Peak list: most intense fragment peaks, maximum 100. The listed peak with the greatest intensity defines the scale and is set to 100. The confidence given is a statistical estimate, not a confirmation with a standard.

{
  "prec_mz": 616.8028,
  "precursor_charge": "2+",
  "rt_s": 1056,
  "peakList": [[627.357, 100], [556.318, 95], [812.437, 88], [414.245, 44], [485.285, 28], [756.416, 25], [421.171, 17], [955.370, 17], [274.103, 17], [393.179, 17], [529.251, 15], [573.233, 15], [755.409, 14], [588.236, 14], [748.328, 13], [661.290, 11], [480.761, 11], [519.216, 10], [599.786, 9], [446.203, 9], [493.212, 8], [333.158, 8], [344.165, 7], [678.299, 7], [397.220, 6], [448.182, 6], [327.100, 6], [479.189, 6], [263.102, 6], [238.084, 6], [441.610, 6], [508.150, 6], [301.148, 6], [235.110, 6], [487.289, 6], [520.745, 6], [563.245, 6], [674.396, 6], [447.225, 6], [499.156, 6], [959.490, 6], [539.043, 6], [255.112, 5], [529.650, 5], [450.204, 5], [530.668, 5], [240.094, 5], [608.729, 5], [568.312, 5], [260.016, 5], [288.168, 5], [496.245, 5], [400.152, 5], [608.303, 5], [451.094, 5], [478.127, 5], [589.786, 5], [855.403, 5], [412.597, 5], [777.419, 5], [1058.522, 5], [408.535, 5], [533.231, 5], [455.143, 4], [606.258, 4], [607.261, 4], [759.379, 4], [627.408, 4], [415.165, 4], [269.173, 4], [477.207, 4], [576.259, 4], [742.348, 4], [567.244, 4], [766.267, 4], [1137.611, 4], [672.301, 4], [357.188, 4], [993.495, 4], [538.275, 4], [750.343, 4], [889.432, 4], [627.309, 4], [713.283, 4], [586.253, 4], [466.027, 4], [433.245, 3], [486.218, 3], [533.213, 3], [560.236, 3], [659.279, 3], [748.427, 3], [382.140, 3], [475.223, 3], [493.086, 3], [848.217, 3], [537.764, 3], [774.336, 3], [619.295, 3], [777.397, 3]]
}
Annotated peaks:
- 414.245: y4
- 485.285: y5
- 556.318: y6
- 627.357: y7
- 755.409: y8
- 812.437: y9
- 959.490: y10
- 537.764: y11(2+)
- 274.103: b3
- 421.171: b4
- 606.258: b6
- 748.328: b8
- 397.220: y4-NH3
- 529.251: y11-NH3(2+)
- 588.236: b6-H2O
- 659.279: b7-H2O
- 393.179: a4
- 608.303: parent-NH3(2+)
- 263.102: internal DF
- 333.158: internal FGQ
- 448.182: internal DFGQ
Top hit: SADFGQAAAPAAR
Confidence: confident, 99%
PTMs: none
Elemental formula: C52H81N17O18
Calculated monoisotopic mass: 1231.5945 Da
Error: -2.8 ppm
Share of listed intensity explained: 54%
Bond coverage: 8 of 12
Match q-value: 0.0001
Source protein: Methyl-accepting chemotaxis protein (CCNA_03247, A0A0H3CEE6)
Position in protein: 592-604
Neutral mass: 1231.591 Da

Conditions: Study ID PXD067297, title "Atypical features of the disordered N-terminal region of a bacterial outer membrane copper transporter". Sample from Caulobacter vibrioides NA1000. Sample details: strain: NA1000; medium: PYE. The peptides result from digestion with trypsin. Tandem mass spectra were obtained on timsTOF Pro.